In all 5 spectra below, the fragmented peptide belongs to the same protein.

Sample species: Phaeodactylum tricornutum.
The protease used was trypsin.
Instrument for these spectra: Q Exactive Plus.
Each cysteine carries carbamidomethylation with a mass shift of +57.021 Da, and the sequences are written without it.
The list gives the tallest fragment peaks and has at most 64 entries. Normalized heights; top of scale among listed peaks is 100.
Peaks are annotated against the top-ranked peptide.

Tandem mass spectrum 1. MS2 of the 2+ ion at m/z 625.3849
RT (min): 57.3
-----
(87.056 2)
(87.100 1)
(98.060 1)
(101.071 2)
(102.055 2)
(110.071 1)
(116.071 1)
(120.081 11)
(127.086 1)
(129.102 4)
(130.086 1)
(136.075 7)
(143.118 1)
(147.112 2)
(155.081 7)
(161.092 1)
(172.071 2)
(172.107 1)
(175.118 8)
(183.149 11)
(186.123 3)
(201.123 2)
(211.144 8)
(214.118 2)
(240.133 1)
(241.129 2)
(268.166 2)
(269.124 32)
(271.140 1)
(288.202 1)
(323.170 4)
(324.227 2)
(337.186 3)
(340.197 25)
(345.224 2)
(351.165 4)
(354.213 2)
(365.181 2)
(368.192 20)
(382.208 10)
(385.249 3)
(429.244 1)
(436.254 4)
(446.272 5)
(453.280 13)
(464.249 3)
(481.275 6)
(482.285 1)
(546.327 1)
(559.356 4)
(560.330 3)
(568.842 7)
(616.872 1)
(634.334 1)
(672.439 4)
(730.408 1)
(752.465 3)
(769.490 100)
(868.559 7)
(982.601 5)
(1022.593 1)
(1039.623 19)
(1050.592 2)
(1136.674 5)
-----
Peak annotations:
175.118  y(1)
288.202  y(2)
345.224  y(3)
446.272  y(4)
559.356  y(5)
672.439  y(6)
769.490  y(7)
385.249  y(7)^2+
868.559  y(8)
982.601  y(9)
1039.623  y(10)
1136.674  y(11)
568.842  y(11)^2+
211.144  b(2)
268.166  b(3)
382.208  b(4)
481.275  b(5)
429.244  y(4)-17
752.465  y(7)-17
1022.593  y(10)-17
365.181  b(4)-17
464.249  b(5)-17
183.149  a(2)
354.213  a(4)
453.280  a(5)
616.872  parent-17^2+
127.086  PG-28 internal
155.081  PG internal
172.071  GN internal
186.123  NV-28 internal
214.118  NV internal
269.124  PGN internal
271.140  GNV internal
324.227  PLI internal
368.192  PGNV internal
87.056  N immonium
Peptide: LPGNVPLITGLR
Confidence in the match: near certain, 99%

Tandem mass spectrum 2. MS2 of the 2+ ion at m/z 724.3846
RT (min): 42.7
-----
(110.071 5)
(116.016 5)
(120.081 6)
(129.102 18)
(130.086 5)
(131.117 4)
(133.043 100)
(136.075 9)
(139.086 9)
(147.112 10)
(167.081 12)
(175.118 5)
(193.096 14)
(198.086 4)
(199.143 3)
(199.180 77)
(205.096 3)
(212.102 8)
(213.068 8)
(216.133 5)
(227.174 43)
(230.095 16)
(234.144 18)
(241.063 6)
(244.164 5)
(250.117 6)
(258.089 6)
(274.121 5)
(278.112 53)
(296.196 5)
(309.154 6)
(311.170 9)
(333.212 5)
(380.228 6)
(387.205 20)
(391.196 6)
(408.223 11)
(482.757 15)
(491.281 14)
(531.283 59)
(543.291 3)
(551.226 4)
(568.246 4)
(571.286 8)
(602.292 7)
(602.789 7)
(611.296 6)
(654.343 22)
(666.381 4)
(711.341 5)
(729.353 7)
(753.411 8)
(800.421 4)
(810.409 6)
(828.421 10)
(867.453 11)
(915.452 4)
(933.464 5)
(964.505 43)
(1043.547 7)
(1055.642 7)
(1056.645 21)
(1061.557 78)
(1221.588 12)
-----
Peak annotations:
147.112  y(1)
234.144  y(2)
333.212  y(3)
491.281  y(5)
654.343  y(6)
753.411  y(7)
867.453  y(8)
964.505  y(9)
482.757  y(9)^2+
1061.557  y(10)
531.283  y(10)^2+
1221.588  y(11)
611.296  y(11)^2+
227.174  b(2)
387.205  b(3)
129.102  y(1)-18
130.086  y(1)-17
216.133  y(2)-18
1043.547  y(10)-18
602.292  y(11)-18^2+
602.789  y(11)-17^2+
199.180  a(2)
212.102  PN internal
230.095  CP-28 internal
258.089  CP internal
274.121  IC internal
309.154  PPN internal
311.170  PNV internal
408.223  PPNV internal
571.286  PPNVY internal
133.043  C(cam) immonium
136.075  Y immonium
Peptide: IICPPNVYGTVSK
Confidence in the match: near certain, 99%

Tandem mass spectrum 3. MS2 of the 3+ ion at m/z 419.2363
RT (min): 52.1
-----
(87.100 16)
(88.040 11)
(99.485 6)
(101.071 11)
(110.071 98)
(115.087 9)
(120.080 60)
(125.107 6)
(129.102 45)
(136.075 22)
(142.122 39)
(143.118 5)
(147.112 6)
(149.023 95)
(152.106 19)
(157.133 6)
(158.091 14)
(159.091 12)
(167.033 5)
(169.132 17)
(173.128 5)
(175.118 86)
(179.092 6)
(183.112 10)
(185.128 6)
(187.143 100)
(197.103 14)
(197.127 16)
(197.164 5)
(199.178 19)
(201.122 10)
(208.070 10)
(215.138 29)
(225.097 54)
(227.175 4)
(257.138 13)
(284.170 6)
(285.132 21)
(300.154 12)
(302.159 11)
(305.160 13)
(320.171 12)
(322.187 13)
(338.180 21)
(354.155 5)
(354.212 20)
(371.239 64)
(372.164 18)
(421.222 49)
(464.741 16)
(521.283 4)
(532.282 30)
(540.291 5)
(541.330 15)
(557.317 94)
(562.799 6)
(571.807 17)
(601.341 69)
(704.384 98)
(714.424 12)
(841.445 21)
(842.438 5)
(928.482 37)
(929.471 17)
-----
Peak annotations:
175.118  y(1)
371.239  y(3)
557.317  y(4)
704.384  y(5)
841.445  y(6)
421.222  y(6)^2+
928.482  y(7)
464.741  y(7)^2+
521.283  y(8)^2+
571.807  y(9)^2+
215.138  b(2)
158.091  y(1)-17
354.212  y(3)-17
540.291  y(4)-17
562.799  y(9)-18^2+
197.127  b(2)-18
532.282  b(9)-18^2+
187.143  a(2)
173.128  LS-28 internal
183.112  LS-18 internal
197.103  SH-28 internal
201.122  LS internal
225.097  SH internal
257.138  HF-28 internal
285.132  HF internal
320.171  LSH-18 internal
338.180  LSH internal
354.155  SHF-18 internal
372.164  SHF internal
110.071  H immonium
120.080  F immonium
159.091  W immonium
Peptide: LTLSHFWPVR
Confidence in the match: near certain, 99%

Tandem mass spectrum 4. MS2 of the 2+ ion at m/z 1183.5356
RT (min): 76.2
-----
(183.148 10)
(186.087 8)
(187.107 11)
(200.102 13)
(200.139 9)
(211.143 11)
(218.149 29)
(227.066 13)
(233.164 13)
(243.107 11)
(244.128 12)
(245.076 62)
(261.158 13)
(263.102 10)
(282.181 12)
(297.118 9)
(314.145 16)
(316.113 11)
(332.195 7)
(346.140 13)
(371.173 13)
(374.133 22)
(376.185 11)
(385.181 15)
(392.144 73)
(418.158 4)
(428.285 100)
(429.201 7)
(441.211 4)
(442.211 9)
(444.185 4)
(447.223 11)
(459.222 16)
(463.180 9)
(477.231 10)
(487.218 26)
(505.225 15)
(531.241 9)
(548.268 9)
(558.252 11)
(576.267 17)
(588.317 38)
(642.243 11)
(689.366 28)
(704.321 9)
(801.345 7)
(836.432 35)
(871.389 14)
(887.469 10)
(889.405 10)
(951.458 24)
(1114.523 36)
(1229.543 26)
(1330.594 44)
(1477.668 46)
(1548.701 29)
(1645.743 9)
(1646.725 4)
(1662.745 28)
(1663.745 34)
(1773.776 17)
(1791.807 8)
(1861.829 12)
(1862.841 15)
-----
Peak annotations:
218.149  y(2)
428.285  y(4)
588.317  y(5)
689.366  y(6)
836.432  y(7)
951.458  y(8)
1114.523  y(9)
1229.543  y(10)
1330.594  y(11)
1477.668  y(12)
1548.701  y(13)
1662.745  y(14)
1861.829  y(16)
245.076  b(2)
392.144  b(3)
505.225  b(4)
576.267  b(5)
704.321  b(6)
889.405  b(8)
200.139  y(2)-18
1773.776  y(15)-17
227.066  b(2)-18
374.133  b(3)-18
487.218  b(4)-18
558.252  b(5)-18
801.345  b(7)-17
871.389  b(8)-18
477.231  a(4)
548.268  a(5)
183.148  PL-28 internal
186.087  NA internal
200.102  AQ internal
211.143  PL internal
233.164  FL-28 internal
243.107  QN internal
261.158  FL internal
263.102  DF internal
282.181  PLA internal
314.145  AQN internal
332.195  FLA internal
371.173  CPL internal
376.185  DFL internal
385.181  AQNA internal
442.211  CPLA internal
447.223  DFLA internal
1663.745  y(14) 13C
1862.841  y(16) 13C
Peptide: EDFLAQNAFTDYDFTCPLAK
Confidence in the match: near certain, 99%

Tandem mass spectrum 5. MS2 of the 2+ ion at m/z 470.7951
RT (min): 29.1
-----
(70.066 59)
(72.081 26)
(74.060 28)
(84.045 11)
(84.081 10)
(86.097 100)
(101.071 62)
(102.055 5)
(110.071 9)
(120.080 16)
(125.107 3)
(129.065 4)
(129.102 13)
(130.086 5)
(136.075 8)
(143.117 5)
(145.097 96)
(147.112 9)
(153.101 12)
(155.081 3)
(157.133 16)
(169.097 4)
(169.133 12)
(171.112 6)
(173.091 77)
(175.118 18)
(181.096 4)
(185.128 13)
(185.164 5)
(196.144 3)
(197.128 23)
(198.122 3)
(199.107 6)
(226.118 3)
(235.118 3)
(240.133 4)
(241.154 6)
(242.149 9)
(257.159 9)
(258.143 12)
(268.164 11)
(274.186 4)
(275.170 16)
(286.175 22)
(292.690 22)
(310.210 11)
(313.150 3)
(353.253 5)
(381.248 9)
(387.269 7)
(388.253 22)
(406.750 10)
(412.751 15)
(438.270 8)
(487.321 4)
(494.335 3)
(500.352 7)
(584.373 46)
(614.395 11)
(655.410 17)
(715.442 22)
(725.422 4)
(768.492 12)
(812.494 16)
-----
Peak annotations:
147.112  y(1)
275.170  y(2)
388.253  y(3)
487.321  y(4)
584.373  y(5)
292.690  y(5)^2+
655.410  y(6)
768.492  y(7)
173.091  b(2)
286.175  b(3)
129.102  y(1)-18
130.086  y(1)-17
257.159  y(2)-18
258.143  y(2)-17
155.081  b(2)-18
268.164  b(3)-18
74.060  a(1)
145.097  a(2)
157.133  AL-28 internal
169.097  AP internal
169.133  PV-28 internal
185.128  AL internal
197.128  PV internal
242.149  IQ internal
310.210  PVI internal
381.248  LAPV internal
438.270  PVIQ internal
70.066  P immonium
72.081  V immonium
84.045  Q-17 immonium
84.081  K-17 immonium
86.097  L/I immonium
101.071  Q immonium
Peptide: TALAPVIQK
Confidence in the match: near certain, 99%

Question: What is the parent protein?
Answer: H(+)-transporting two-sector ATPase (PTTT1_LOCUS9686, A0A8J9X105).

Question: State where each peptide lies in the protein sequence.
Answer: IICPPNVYGTVSK (46-58), LTLSHFWPVR (90-99), LPGNVPLITGLR (108-119), EDFLAQNAFTDYDFTCPLAK (409-428), TALAPVIQK (463-471).

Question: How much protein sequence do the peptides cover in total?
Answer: A total of 64 of 509 residues (13%).